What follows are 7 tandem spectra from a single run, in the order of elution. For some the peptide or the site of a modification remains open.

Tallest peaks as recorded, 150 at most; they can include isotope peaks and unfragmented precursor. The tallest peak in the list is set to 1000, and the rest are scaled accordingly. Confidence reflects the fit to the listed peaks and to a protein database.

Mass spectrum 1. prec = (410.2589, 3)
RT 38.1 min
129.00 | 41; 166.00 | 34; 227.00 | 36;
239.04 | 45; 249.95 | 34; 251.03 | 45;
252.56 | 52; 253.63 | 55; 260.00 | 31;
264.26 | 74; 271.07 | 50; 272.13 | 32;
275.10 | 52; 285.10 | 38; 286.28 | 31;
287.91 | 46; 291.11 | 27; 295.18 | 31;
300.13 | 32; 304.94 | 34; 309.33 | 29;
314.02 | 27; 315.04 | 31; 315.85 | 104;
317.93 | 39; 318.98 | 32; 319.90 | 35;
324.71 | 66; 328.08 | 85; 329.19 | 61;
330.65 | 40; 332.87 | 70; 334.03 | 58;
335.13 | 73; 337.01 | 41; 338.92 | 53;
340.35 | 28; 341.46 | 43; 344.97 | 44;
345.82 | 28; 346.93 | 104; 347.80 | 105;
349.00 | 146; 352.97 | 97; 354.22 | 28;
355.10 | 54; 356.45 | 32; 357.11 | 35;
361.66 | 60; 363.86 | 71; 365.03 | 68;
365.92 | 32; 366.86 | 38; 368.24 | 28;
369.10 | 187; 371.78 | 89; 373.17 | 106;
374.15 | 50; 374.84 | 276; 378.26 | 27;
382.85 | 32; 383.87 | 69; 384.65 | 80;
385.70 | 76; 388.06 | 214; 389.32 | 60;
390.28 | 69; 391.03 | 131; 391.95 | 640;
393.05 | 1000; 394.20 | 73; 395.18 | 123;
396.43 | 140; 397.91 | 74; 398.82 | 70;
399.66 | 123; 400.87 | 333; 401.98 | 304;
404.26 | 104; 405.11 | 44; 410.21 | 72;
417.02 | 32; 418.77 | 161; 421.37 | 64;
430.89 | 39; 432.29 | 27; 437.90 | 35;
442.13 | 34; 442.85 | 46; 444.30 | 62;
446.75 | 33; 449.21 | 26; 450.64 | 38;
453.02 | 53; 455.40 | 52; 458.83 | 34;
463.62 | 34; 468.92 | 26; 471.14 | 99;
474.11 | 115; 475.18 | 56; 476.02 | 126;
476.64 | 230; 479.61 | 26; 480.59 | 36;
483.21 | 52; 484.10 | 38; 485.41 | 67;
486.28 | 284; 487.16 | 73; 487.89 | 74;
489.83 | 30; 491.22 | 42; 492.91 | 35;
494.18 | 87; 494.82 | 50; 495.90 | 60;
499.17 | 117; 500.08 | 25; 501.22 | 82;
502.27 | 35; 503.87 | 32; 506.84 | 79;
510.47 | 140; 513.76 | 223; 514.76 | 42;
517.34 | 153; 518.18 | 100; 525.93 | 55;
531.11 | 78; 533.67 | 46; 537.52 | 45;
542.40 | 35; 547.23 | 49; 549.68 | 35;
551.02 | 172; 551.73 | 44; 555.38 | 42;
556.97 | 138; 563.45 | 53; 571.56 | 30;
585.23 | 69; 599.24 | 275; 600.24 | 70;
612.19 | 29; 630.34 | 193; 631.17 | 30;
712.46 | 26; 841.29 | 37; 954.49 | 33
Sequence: KTKLQLELQK
How sure: 0.90
Theoretical neutral mass: 1227.7551 Da | Cleavages seen: 6 of 9 | Neutral mass: 1227.755 Da
Peak annotations:
b5	599.24
y3	388.06
y5	630.34
y9^2+	551.02
y4	517.34
y4-18	499.17
b6-18^2+	347.80
parent-18^3+	404.26
y5^2+	315.85
b4	471.14
b5 iso1	600.24
y2	275.10
b8	954.49
y5 iso1	631.17
b6	712.46
y4-18 iso1	500.08

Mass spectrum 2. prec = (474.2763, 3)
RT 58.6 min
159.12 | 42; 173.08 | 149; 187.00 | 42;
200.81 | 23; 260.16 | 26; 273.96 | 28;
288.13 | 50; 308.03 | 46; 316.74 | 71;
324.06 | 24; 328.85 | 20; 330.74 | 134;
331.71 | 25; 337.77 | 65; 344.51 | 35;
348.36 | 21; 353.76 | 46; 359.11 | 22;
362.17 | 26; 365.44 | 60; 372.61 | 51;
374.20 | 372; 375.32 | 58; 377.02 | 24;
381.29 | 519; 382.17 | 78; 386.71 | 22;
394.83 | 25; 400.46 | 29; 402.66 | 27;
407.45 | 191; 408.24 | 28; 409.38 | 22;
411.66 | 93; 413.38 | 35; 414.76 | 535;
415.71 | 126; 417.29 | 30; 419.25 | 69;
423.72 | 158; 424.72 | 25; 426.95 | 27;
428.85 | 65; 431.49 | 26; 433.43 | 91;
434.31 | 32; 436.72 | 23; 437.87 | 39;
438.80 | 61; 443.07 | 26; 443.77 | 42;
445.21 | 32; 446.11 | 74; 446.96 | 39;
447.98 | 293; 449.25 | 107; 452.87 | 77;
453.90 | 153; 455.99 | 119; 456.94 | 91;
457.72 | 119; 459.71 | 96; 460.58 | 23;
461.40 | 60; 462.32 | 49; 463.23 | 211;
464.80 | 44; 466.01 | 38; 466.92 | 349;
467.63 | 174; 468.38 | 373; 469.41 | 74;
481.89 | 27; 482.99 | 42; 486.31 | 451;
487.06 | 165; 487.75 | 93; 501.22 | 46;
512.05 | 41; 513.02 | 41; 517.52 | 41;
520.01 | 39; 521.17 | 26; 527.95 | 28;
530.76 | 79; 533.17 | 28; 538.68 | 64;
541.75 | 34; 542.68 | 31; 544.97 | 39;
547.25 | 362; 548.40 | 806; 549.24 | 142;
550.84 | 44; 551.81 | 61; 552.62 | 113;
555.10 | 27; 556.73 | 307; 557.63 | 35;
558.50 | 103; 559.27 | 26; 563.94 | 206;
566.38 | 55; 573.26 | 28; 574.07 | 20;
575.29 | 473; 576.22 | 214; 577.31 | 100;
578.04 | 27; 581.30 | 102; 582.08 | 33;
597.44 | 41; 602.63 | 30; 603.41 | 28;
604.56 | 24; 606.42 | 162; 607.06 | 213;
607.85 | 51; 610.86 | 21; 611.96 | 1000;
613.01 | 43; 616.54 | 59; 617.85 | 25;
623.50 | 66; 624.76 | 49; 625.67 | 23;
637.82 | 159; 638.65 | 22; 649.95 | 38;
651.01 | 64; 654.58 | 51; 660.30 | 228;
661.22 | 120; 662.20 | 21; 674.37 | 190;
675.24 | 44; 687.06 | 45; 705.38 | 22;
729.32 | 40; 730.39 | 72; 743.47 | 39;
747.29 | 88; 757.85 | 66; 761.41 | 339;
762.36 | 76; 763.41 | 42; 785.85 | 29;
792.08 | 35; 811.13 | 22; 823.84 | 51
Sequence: VKWIFSSVVDLK
How sure: 0.45
Neutral mass: 1419.807 Da
Peak annotations:
b6^2+	381.29
parent-18^3+	468.38
y7^2+	374.20
b6	761.41
y8^2+	447.98
y6	660.30
b5	674.37
b11^2+	637.82
y6^2+	330.74
y6 iso1	661.22
b10^2+	581.30
y7	747.29
b6 iso1	762.36
b5 iso1	675.24
y2	260.16

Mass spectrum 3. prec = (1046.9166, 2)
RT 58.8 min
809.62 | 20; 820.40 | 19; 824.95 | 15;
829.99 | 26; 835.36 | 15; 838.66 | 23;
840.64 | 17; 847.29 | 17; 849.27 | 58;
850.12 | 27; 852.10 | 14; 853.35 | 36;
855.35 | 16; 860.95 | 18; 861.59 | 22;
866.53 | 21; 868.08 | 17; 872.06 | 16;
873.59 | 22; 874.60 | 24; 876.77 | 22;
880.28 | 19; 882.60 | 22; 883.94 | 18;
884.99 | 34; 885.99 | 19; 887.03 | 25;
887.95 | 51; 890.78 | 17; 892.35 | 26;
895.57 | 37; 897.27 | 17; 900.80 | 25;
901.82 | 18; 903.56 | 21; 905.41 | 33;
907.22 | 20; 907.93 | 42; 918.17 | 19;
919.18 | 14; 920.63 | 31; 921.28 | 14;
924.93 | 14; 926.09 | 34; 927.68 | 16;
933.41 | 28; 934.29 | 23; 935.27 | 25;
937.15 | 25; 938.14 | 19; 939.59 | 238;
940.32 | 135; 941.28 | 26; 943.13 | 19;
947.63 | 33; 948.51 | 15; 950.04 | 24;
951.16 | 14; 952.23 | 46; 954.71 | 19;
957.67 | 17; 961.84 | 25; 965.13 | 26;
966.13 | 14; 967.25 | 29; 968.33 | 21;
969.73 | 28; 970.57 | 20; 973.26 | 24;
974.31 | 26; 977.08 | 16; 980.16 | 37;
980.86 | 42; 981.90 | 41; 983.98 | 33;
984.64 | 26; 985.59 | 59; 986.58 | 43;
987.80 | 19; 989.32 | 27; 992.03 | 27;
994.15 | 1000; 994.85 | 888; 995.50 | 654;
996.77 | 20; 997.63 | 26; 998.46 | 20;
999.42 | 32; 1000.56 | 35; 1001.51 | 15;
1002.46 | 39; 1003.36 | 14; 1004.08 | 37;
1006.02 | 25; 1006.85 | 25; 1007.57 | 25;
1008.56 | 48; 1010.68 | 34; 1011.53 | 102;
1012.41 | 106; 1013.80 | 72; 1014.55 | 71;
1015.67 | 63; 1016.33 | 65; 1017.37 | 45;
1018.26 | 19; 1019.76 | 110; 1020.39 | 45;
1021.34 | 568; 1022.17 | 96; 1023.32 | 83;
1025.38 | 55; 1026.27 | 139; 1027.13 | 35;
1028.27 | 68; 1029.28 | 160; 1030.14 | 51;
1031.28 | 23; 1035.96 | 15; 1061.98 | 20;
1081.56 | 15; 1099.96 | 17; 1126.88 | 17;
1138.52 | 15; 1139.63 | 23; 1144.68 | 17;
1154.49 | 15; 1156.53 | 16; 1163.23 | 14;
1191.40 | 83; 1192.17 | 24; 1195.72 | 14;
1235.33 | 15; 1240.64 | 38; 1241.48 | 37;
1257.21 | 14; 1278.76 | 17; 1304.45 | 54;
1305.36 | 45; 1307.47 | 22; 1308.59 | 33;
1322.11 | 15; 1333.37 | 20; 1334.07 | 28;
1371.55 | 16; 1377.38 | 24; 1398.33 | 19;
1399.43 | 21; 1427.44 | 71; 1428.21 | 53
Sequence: no peptide assigned
Neutral mass: 2091.819 Da

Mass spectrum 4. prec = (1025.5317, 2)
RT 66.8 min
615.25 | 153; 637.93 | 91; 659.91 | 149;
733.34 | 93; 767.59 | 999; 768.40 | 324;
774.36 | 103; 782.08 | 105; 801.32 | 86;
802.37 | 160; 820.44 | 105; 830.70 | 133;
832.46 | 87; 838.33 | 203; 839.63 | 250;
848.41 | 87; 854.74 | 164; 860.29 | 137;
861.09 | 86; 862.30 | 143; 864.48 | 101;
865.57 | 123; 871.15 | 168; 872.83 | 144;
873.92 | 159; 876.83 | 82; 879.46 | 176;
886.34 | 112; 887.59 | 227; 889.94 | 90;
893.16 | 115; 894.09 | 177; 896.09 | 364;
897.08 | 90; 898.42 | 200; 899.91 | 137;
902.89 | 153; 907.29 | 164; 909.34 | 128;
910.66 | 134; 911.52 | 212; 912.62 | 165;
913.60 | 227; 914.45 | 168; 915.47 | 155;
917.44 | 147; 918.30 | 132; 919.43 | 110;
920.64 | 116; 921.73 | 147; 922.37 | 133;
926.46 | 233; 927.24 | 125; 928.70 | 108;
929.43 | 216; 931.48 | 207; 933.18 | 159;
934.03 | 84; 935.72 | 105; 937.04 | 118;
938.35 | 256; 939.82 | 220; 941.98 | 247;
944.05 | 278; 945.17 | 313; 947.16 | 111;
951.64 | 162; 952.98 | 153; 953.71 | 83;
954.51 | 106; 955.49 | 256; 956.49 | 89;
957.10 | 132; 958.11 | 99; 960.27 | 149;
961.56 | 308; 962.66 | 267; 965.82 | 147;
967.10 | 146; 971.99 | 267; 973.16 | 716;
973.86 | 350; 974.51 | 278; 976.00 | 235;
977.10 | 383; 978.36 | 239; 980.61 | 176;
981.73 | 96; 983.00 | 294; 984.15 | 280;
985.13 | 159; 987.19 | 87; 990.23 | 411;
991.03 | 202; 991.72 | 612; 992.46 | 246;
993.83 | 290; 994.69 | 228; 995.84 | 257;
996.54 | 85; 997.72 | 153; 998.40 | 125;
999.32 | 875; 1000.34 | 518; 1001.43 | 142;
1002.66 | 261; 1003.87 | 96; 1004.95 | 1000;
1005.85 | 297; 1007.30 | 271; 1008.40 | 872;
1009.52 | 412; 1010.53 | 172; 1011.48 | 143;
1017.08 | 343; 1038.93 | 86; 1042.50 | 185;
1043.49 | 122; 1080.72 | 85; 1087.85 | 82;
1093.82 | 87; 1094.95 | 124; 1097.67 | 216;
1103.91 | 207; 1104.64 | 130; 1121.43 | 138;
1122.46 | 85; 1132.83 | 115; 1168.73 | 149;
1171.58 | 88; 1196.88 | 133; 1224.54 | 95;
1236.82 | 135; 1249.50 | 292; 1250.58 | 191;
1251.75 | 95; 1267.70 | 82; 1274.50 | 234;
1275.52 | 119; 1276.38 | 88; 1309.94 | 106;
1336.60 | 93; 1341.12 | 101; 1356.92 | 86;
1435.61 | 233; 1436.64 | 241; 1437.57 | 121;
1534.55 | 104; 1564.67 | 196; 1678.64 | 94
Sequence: VSSQDYGRDLQSVQNLLK
How sure: 0.90
Theoretical neutral mass: 2049.0491 Da | Cleavages seen: 7 of 17 | Neutral mass: 2049.049 Da
Peak annotations:
y13^2+	767.59
b9	1008.40
b9 iso1	1009.52
b16^2+	896.09
b11	1249.50
b13 iso1	1436.64
b13	1435.61
y8	929.43
b11 iso1	1250.58
y9	1042.50
y5	615.25
b10	1121.43
y9 iso1	1043.49
b12	1336.60
b10 iso1	1122.46

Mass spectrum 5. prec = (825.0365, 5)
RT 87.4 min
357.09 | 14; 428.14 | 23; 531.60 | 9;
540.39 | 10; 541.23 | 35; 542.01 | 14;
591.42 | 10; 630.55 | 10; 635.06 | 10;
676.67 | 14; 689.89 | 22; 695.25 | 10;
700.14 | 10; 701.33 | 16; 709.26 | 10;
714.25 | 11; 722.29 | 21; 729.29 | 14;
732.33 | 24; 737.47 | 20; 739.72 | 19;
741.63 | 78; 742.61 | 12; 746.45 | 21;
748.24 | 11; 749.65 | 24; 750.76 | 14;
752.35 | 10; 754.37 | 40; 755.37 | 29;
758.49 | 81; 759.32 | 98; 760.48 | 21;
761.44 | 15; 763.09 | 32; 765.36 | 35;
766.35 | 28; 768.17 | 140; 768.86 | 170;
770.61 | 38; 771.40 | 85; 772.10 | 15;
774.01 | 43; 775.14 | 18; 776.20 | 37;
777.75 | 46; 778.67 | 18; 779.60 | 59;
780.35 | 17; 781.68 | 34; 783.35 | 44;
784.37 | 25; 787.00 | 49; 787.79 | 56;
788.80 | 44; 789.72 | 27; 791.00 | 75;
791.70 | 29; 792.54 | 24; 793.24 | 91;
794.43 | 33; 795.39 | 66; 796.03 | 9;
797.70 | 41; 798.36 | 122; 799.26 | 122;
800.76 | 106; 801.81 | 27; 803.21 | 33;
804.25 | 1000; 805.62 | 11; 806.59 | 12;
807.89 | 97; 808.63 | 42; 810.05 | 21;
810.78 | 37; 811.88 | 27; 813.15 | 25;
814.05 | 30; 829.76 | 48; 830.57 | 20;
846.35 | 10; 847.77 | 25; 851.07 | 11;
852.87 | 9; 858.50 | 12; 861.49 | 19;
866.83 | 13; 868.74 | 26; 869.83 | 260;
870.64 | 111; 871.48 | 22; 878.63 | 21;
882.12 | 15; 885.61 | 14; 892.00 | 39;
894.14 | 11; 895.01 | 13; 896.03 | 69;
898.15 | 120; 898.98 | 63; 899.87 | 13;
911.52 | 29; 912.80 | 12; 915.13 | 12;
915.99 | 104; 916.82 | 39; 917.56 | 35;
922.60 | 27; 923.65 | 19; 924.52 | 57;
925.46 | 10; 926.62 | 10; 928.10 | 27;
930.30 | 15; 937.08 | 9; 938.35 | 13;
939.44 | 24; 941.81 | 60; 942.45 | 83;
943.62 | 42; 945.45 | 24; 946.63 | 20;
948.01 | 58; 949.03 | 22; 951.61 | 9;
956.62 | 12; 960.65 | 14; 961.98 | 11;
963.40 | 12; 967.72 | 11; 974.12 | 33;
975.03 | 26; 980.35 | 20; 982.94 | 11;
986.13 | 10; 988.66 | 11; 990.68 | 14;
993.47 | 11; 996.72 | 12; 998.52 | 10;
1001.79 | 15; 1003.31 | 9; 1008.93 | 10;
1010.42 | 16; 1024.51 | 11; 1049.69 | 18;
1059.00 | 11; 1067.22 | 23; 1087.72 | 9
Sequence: no reliable match
Neutral mass: 4120.146 Da

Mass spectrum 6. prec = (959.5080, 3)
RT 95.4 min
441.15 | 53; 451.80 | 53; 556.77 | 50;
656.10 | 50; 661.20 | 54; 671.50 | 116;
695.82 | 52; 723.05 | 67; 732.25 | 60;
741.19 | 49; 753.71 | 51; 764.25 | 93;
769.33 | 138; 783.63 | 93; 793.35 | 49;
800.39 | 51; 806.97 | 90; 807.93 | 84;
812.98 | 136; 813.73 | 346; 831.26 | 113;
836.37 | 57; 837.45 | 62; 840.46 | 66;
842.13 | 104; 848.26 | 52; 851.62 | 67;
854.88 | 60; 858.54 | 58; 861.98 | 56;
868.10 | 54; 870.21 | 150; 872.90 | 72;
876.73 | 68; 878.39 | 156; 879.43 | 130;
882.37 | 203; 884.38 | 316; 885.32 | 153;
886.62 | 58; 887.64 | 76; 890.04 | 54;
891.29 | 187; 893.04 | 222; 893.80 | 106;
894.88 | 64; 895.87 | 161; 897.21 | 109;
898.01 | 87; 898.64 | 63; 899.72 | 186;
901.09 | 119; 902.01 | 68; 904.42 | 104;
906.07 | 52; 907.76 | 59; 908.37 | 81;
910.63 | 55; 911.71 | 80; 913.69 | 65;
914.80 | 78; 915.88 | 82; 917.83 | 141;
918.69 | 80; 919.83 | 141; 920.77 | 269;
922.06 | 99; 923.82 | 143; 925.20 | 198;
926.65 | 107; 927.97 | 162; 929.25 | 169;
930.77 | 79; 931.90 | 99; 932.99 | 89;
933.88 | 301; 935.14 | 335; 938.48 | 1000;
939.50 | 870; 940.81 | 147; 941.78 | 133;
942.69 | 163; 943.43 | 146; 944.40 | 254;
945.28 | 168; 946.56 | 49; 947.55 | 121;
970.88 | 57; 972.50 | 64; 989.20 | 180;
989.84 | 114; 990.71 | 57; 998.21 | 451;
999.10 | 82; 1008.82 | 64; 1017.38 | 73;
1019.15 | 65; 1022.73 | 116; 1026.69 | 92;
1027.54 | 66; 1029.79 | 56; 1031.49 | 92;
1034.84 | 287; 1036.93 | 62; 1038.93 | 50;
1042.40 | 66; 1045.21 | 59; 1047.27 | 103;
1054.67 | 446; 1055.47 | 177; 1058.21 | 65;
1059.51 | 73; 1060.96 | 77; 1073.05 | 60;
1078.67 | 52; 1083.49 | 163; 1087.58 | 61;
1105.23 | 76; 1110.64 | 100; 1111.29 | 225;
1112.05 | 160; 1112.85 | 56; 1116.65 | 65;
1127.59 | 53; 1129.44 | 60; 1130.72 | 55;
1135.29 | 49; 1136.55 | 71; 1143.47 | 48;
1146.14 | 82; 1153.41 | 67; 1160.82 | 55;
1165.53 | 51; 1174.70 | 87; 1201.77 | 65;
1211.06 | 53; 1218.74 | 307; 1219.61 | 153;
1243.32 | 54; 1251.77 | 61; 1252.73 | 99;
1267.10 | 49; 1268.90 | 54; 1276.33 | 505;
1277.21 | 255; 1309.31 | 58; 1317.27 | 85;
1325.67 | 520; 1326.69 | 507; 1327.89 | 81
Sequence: LLVDSQLLQQLYQDSDDLKTWINK
How sure: 0.99
Theoretical neutral mass: 2875.4967 Da | Cleavages seen: 9 of 23 | Neutral mass: 2875.502 Da
Peak annotations:
y22^2+	1325.67
y21^2+	1276.33
y16^2+	998.21
y17^2+	1054.67
y13^2+	813.73
y22^3+	884.38
y20^2+	1218.74
y15^2+	933.88
y18^2+	1111.29
y14^2+	870.21
b7	769.33
b11	1251.77

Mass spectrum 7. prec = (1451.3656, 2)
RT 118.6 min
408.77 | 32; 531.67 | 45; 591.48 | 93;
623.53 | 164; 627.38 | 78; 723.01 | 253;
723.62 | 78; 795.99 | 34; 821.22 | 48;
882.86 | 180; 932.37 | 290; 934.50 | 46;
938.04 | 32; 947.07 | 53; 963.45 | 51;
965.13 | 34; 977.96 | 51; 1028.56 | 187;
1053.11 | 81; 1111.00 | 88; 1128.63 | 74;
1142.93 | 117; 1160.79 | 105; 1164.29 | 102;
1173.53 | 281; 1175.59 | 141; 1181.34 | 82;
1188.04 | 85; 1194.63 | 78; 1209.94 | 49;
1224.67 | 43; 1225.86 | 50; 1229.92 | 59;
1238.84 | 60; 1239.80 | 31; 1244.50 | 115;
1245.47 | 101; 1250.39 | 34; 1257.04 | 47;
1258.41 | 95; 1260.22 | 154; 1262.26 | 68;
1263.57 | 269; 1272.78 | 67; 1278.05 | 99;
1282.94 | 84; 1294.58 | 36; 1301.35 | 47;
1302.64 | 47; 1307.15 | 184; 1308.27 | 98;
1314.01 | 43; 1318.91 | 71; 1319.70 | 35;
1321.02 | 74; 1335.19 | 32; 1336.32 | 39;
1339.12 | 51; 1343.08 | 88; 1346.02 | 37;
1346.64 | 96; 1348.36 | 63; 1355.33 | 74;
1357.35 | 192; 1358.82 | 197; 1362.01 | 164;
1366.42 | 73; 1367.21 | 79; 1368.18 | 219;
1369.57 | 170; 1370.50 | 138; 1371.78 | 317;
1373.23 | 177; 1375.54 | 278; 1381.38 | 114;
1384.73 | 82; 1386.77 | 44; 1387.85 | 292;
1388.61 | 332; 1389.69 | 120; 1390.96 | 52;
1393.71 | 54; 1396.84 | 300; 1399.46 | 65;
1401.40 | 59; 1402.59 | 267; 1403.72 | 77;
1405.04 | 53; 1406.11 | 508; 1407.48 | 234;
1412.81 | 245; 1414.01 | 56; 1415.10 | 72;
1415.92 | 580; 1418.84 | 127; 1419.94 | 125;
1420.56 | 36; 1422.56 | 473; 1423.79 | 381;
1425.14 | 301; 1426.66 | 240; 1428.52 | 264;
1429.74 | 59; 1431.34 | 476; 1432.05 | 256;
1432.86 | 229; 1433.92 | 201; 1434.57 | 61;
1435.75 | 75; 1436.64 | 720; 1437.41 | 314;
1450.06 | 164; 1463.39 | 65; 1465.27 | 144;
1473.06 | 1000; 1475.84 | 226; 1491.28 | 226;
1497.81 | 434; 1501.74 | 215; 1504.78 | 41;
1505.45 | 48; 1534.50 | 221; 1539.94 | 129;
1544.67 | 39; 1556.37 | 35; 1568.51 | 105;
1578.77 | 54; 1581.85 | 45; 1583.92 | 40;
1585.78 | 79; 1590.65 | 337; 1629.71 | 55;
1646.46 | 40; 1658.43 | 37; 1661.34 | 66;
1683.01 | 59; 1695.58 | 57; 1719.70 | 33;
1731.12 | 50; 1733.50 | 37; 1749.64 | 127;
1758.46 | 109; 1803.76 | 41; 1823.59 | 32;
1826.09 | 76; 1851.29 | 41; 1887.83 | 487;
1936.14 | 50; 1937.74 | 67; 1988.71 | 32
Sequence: unknown
Neutral mass: 2900.717 Da

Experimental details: Proteins were subjected to digestion with trypsin. The technique used to fragment the peptides was CID. The fragment scans are low resolution (about ±0.5 m/z).